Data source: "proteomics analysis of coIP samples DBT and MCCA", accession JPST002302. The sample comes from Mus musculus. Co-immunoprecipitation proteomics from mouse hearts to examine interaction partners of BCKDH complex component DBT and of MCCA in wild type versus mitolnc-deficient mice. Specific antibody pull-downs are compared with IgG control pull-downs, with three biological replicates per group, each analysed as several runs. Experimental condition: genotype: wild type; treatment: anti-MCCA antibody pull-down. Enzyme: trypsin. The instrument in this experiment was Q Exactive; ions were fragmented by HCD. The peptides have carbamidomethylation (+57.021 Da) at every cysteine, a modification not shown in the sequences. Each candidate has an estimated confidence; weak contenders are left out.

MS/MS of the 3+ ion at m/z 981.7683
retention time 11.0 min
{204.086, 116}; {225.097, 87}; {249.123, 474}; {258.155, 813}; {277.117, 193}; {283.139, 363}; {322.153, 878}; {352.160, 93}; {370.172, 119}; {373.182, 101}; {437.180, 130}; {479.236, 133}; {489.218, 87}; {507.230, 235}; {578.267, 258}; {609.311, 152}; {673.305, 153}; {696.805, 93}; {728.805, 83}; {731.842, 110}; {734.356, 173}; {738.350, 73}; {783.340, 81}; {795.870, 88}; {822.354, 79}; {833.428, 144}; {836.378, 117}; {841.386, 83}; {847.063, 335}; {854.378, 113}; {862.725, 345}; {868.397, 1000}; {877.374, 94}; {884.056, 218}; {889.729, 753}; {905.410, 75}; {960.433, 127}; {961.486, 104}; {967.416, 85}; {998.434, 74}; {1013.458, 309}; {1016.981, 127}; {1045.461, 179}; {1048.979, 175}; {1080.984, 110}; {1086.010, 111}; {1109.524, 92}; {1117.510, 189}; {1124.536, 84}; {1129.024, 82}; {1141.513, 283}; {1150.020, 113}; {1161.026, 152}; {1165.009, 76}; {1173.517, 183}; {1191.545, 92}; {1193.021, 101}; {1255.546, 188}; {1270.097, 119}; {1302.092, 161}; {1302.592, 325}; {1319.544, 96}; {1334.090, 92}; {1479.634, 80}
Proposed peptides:
* FEPGQSHAGVVQYSHNQM[+15.9949]QEHVDM[+15.9949]R [highly likely, 90%]
PTMs: oxidation on M18 and oxidation on M24; Molecular formula: C123H183N39O42S2; Precursor error: +0.2 ppm; Matched intensity: 60%; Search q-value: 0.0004; Protein: Collagen alpha-1(VI) chain (Col6a1, Q04857); Protein's organism: Mus musculus; Order not shown by the fragments: F1-E2, P3-Q5, S6-H7, G9-V10, V11-S14, N16-E20, H21-V22, M24-R25
Peaks accounted for:
{204.086, 116} = unknown; {225.097, 87} = unknown; {249.123, 474} = a2+; {258.155, 813} = y2-CH4SO+; {277.117, 193} = b2+; {283.139, 363} = int(PGQ); {322.153, 878} = y2+; {352.160, 93} = int(HVD); {370.172, 119} = int(PGQS); {373.182, 101} = y3-CH4SO+; {437.180, 130} = y3+; {479.236, 133} = unknown; {489.218, 87} = unknown; {507.230, 235} = int(PGQSH); {578.267, 258} = int(PGQSHA); {609.311, 152} = y5-CH4SO+; {673.305, 153} = y5+; {696.805, 93} = y11-CH4SO++; {728.805, 83} = y11++; {731.842, 110} = unknown; {734.356, 173} = unknown; {738.350, 73} = y6-CH4SO+; {783.340, 81} = b7+; {795.870, 88} = unknown; {822.354, 79} = unknown; {833.428, 144} = unknown; {836.378, 117} = unknown; {841.386, 83} = unknown; {847.063, 335} = unknown; {854.378, 113} = b8+; {862.725, 345} = unknown; {868.397, 1000} = unknown; {877.374, 94} = unknown; {884.056, 218} = unknown; {889.729, 753} = y23+++; {905.410, 75} = unknown; {960.433, 127} = precursor-CH4SO+++; {961.486, 104} = unknown; {967.416, 85} = y15++; {998.434, 74} = b18-H2O++; {1013.458, 309} = y17-CH4SO++; {1016.981, 127} = unknown; {1045.461, 179} = y17++; {1048.979, 175} = y18-CH4SO++; {1080.984, 110} = y18++; {1086.010, 111} = unknown; {1109.524, 92} = unknown; {1117.510, 189} = unknown; {1124.536, 84} = unknown; {1129.024, 82} = unknown; {1141.513, 283} = unknown; {1150.020, 113} = unknown; {1161.026, 152} = y20-CH4SO++; {1165.009, 76} = unknown; {1173.517, 183} = unknown; {1191.545, 92} = unknown; {1193.021, 101} = y20++; {1255.546, 188} = y10-CH4SO+; {1270.097, 119} = unknown; {1302.092, 161} = y23-CH4SO++; {1302.592, 325} = y23-CH4SO++ iso1; {1319.544, 96} = y10+; {1334.090, 92} = y23++; {1479.634, 80} = y12-CH4SO+